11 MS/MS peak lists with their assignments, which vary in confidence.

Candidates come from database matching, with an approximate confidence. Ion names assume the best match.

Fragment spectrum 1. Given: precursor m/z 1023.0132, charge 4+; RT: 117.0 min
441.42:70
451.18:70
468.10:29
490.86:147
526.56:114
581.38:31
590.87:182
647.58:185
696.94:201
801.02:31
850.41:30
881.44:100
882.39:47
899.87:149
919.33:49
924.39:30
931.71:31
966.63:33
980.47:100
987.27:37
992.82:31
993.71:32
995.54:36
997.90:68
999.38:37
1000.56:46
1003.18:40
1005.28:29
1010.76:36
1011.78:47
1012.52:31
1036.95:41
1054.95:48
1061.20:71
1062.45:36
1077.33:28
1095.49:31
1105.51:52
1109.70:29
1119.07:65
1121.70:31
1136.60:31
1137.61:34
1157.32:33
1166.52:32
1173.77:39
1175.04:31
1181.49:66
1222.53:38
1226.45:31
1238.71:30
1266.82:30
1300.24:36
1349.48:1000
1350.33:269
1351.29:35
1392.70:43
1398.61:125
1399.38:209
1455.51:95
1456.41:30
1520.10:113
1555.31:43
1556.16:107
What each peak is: -
Top candidate: none found

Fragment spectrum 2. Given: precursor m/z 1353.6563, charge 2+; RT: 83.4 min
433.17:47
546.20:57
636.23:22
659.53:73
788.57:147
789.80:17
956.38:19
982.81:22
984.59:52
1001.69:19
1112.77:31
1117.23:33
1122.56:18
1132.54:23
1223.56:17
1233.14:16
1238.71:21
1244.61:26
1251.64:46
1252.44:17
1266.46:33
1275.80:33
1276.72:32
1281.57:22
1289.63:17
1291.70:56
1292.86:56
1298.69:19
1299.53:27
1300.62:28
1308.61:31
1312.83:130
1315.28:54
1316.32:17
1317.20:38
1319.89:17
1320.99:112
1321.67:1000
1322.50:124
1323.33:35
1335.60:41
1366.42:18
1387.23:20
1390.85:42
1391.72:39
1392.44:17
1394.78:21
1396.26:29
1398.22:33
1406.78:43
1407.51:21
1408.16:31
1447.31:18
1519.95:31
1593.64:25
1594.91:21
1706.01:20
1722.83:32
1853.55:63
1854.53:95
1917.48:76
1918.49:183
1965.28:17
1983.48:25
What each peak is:
636.23,y6
1593.64,y14
433.17,b1
546.20,b2
659.53,b3
788.57,b4
984.59,b6
1112.77,b7
1275.80,b8
1390.85,b9
1519.95,b10
1276.72,b8 isotope
1391.72,b9 isotope
Top candidate: [TMTpro]-QLIEPVQYDEQGM[Oxidation]AFSTSEGR with an M+1 precursor, confident, 98%
From protein: Small ribosomal subunit protein uS9m (Mrps9, Q9D7N3) | Residues: 249-269 | Residues whose order the peaks leave open: P5-V6, Q11-F15, S16-R21

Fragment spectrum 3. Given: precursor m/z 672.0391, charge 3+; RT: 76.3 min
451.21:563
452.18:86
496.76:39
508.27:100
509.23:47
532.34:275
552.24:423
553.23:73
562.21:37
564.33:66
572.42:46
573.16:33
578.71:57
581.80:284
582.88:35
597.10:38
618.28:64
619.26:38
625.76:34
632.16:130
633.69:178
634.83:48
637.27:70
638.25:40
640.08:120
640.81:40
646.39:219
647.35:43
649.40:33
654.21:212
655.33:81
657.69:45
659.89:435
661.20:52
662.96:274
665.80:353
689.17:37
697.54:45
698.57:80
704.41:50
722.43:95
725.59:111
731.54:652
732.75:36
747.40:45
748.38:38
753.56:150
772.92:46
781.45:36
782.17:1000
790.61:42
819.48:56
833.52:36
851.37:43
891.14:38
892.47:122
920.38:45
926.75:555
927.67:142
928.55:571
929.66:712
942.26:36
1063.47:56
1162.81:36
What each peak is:
451.21,y1
552.24,y2
722.43,y4
851.37,y5
633.69,y9++
697.54,y10++
1063.47,b7
532.34,b7++
581.80,b8++
646.39,b9++
731.54,b11++
782.17,b12++
704.41,y4-H2O
833.52,y5-H2O
452.18,y1 isotope
553.23,y2 isotope
Top candidate: [TMTpro]-VSEQEDAVEGLTK[TMTpro] with an M+1 precursor, confident, 99%
From protein: LINE-1 type transposase domain-containing protein 1 (L1td1, Q587J6) | Residues: 582-594 | Residues whose order the peaks leave open: V1-E3, E5-A7, G10-L11

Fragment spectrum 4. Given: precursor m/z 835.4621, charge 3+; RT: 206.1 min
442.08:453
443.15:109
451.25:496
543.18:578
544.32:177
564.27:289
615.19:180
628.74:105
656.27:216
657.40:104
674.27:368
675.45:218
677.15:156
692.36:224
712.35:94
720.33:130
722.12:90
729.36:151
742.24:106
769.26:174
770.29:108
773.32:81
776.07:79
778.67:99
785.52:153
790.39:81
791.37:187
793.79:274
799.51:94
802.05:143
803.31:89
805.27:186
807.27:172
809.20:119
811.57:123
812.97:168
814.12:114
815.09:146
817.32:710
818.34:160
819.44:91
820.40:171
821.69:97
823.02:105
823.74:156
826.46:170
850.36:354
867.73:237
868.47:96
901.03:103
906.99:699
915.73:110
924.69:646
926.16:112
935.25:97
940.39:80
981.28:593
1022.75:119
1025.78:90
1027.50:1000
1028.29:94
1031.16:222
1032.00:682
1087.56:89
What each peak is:
451.25,y1
564.27,y2
692.36,y3
820.40,b5
615.19,b8++
729.36,b10++
850.36,b12++
906.99,b13++
1027.50,b15++
674.27,y3-H2O
720.33,y9++ or b10-H2O++
793.79,b11++ or y10++
Top candidate: [TMTpro]-MVVDAVM[Oxidation]M[Dioxidation]LDELLQLK[TMTpro], unlikely, 25% or [TMTpro]-M[Oxidation]VVDAVMM[Dioxidation]LDELLQLK[TMTpro], unlikely, 10%

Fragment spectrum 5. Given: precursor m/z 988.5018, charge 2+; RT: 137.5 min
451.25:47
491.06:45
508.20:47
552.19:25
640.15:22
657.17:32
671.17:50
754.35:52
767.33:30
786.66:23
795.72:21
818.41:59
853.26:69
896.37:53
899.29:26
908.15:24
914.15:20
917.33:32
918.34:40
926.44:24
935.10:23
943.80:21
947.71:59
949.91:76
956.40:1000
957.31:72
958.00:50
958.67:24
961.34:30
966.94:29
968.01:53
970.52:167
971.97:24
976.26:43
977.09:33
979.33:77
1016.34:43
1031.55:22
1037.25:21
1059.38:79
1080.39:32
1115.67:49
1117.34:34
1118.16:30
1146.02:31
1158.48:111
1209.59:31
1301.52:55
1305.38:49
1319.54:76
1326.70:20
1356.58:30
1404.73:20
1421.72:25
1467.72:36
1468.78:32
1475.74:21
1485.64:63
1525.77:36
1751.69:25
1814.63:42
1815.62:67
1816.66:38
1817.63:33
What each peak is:
451.25,y1
508.20,y2
671.17,y3
818.41,y4
917.33,y5
1080.39,y6
1209.59,y7
1356.58,y8
1485.64,y9
767.33,b4
896.37,b5
1059.38,b6
1158.48,b7
1305.38,b8
1467.72,y9-H2O
1468.78,y9-H2O isotope
Top candidate: [TMTpro]-ADQ[Deamidated]FEYVM[Oxidation]YGK[TMTpro], confident, 98%
Error: -0.2 ppm | From protein: DNA-directed RNA polymerases I, II, and III subunit RPABC3 (Polr2h, Q923G2) | Residues: 85-95 | Residues whose order the peaks leave open: A1-D2

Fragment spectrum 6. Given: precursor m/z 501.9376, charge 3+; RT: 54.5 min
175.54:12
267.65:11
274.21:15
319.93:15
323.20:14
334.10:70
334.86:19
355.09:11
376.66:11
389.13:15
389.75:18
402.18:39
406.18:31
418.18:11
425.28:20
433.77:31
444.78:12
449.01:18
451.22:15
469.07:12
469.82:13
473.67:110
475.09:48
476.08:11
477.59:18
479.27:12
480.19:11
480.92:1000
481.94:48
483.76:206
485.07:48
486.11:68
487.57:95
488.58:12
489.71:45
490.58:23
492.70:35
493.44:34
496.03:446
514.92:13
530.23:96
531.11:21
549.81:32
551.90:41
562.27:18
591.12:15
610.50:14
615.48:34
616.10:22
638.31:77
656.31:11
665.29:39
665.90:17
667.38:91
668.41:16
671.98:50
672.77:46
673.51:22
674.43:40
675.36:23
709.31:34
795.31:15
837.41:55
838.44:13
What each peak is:
402.18,y3
530.23,y4
667.38,y5
334.10,y5++
433.77,y7++
549.81,y9++
406.18,b1
475.09,b2
638.31,b3
709.31,b4
837.41,b5
487.57,b6++
551.90,b7++
665.29,b9++
496.03,parent-H2O+++
476.08,b2 isotope
531.11,y4 isotope
668.41,y5 isotope
838.44,b5 isotope
Top candidate: [TMTpro]-TS[Dehydrated]YAQHQQVR, probable, 85%
Error: -0.3 ppm | Residues whose order the peaks leave open: Q8-V9

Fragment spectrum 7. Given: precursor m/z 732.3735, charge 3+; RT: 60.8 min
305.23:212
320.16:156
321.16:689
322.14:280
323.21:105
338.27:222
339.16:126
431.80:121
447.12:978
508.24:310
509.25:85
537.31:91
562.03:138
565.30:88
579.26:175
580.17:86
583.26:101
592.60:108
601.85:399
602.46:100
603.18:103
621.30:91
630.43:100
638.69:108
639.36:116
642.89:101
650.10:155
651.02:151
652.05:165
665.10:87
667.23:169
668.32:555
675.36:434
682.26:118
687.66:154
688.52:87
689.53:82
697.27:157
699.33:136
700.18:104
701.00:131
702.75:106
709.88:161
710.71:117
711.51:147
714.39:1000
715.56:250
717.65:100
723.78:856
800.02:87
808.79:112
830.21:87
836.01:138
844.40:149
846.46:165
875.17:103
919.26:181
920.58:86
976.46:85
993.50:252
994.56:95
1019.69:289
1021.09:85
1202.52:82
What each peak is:
508.24,y2
579.26,y3
431.80,y6++
919.26,y7
1202.52,y10
601.85,y10++
875.17,y12++
447.12,b4
993.50,b6
603.18,b8++
638.69,b9++
667.23,b10++
844.40,b14++ or y6-H2O
509.25,y2 isotope
580.17,y3 isotope
994.56,b6 isotope
Top candidate: SDEDNK[TMTpro]PDAGPDAAGK[TMTpro], confident, 99%
Error: -0.6 ppm | From protein: A-kinase anchor protein 12 (Akap12, Q9WTQ5) | Residues: 1469-1484 | Residues whose order the peaks leave open: S1-D4, N5-K6, P7-D8, P11-A13, G15-K16

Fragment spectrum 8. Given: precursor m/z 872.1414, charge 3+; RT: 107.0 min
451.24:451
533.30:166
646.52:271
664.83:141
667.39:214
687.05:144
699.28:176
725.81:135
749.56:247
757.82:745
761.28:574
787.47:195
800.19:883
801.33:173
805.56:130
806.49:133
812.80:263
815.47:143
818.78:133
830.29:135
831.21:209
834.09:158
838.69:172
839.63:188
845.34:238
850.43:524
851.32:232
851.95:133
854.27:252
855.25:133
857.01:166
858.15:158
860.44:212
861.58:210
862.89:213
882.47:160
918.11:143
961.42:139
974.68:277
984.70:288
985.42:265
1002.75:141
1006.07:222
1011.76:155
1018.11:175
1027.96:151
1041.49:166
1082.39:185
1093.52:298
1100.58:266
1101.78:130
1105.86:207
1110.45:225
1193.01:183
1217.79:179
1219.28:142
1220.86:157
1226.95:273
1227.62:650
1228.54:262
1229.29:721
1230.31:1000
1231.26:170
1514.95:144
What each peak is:
451.24,y1
667.39,y3
1230.31,y8
757.82,y11++
815.47,y12++
1041.49,y16++
1105.86,y17++
533.30,b2
1100.58,b7
882.47,b13++
918.11,b14++
974.68,b15++
1018.11,b16++
1082.39,b17++ or b7-H2O
1231.26,y8 isotope
Top candidate: [TMTpro]-VELPLEDQVGDLEALSEK[TMTpro] with a sodium ion in place of a proton (+21.982 Da); the site is not settled, probable, 90%
From protein: A-kinase anchor protein 12 (Akap12, Q9WTQ5) | Residues: 356-373

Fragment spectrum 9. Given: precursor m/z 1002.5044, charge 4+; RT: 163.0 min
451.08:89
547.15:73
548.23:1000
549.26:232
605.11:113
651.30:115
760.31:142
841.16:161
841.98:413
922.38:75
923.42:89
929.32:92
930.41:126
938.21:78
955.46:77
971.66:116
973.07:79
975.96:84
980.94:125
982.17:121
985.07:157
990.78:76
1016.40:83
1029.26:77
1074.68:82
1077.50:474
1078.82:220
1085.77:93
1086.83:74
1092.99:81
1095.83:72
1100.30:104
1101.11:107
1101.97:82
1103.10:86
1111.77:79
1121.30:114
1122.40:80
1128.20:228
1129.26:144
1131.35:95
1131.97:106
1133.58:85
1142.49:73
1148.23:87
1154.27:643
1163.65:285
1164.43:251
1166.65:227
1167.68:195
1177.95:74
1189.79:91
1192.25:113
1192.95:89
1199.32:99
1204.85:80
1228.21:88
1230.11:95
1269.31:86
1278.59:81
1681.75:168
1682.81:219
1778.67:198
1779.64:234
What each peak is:
451.08,y1
548.23,y2
1163.65,y21++
1278.59,y23++
760.31,b4
930.41,b6
547.15,b7++
1681.75,b13
1016.40,b17++
1095.83,b19++
1166.65,b21++
1077.50,y19-H2O++
1778.67,b14 or b33++
549.26,y2 isotope
Top candidate: [TMTpro]-IQDVGLM[Dioxidation]PM[Oxidation]GGMVPGPVSAAAPASEAAEEEDVPK[TMTpro], unlikely, 20% or [TMTpro]-IQDVGLM[Dioxidation]PMGGM[Oxidation]VPGPVSAAAPASEAAEEEDVPK[TMTpro], unlikely, 10% or [TMTpro]-IQDVGLMPM[Dioxidation]GGM[Oxidation]VPGPVSAAAPASEAAEEEDVPK[TMTpro], unlikely, 5%

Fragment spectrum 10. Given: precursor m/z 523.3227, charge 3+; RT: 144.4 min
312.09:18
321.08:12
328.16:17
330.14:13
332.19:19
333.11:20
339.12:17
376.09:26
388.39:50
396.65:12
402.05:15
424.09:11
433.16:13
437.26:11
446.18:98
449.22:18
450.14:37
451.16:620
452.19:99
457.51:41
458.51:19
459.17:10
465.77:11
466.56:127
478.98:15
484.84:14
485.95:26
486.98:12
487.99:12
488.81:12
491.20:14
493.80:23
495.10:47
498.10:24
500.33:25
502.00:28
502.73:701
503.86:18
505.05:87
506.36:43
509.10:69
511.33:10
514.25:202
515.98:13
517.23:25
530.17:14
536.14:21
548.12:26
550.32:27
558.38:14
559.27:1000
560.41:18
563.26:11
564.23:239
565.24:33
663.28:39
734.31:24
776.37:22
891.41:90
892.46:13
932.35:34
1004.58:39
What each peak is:
451.16,y1
663.28,b4
776.37,b5
891.41,b6
446.18,b6++
1004.58,b7
502.73,b7++
559.27,b8++
493.80,b7-H2O++
550.32,b8-H2O++
564.23,y2 or a3
452.19,y1 isotope
892.46,b6 isotope
Top candidate: [TMTpro]-TEGALDLLK[TMTpro], probable, 90%
Error: -1.0 ppm | Residues whose order the peaks leave open: T1-A4

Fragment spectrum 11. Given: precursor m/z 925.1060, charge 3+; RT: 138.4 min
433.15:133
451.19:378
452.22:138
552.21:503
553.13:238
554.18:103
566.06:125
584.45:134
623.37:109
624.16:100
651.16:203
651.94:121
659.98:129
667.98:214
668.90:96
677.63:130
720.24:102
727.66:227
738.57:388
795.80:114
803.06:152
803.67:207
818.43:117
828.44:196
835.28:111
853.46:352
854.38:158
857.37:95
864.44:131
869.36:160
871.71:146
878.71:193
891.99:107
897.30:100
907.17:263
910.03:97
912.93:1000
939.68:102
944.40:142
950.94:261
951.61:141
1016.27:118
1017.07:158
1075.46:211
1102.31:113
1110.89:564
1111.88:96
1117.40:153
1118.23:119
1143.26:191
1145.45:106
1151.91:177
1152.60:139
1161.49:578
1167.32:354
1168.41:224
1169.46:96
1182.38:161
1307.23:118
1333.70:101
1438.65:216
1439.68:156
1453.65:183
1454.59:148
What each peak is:
818.43,y12++
869.36,y13++
864.44,b6
720.24,b12++
828.44,b14++
1117.40,b19++
1161.49,b20++
667.98,b11-H2O++
451.19,y1 or a2
Top candidate: [+304.2071]-SSSQLGGNTESSESSETC[+71.0371]SSK[+304.2071] with an M+2 precursor, unlikely, 15% or [+304.2071]-SSSQLGGN[+0.9840]TESSESSETC[+71.0371]SSK[+304.2071] with an M+1 precursor, unlikely, 15%

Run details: Sample organism: Mus musculus. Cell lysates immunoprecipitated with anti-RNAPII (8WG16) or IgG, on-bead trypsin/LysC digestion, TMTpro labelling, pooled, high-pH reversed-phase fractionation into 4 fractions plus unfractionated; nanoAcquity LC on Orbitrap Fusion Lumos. Sample conditions: strain: E14 embryonic stem cells, DPY30-mAID; material: cells; extract: immunoprecipitate; mixed conditions: vehicle (DMSO) 0 h and auxin 8 h; anti-RNA polymerase II and IgG control pull-downs. Digestion enzyme: trypsin. Tandem mass spectra were obtained on Orbitrap Fusion Lumos by means of CID fragmentation. Fragment masses are of low resolution, good to about 0.5 m/z.